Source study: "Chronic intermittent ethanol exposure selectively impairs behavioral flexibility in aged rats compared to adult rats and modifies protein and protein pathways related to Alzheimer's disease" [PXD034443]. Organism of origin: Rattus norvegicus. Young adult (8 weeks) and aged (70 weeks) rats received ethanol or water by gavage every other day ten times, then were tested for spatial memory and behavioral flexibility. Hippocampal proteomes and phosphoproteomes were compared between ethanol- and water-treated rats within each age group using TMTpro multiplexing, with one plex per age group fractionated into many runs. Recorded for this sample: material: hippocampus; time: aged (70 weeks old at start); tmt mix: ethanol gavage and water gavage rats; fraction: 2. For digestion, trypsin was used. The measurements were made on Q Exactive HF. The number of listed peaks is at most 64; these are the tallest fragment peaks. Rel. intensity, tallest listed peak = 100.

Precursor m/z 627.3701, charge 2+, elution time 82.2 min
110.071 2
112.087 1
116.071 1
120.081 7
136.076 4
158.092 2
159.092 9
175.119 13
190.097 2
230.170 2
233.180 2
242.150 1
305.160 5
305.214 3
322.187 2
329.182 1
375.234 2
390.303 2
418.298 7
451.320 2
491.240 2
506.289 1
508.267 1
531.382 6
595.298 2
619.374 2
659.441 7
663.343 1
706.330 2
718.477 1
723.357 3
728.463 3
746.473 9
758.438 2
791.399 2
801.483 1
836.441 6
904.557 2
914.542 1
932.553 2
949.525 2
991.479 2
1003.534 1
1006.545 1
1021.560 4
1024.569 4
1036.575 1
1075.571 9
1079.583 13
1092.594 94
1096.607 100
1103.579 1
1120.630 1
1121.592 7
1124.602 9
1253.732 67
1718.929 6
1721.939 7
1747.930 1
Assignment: [TMTpro]-LIQSWFR, 65%; or [TMTpro]-LLQSWFR, 35%
The sequence fits with Ile and with Leu.
Neutral mass: 1252.726 Da
Interpreted peaks, assuming the first: immonium R-17 112.087, immonium F 120.081, y1-17 158.092, immonium W 159.092, y1 175.119, y2-17 305.160, tag ion 305.214, y2 322.187, int IQS 329.182, a1 390.303, b1 418.298, y3-17 491.240, y3 508.267, b2 531.382, y4 595.298, b3 659.441, y5-17 706.330, a4 718.477, y5 723.357, b4-18 728.463, b4 746.473, y6 836.441, a5 904.557, b5-18 914.542, b5 932.553, precursor 1253.732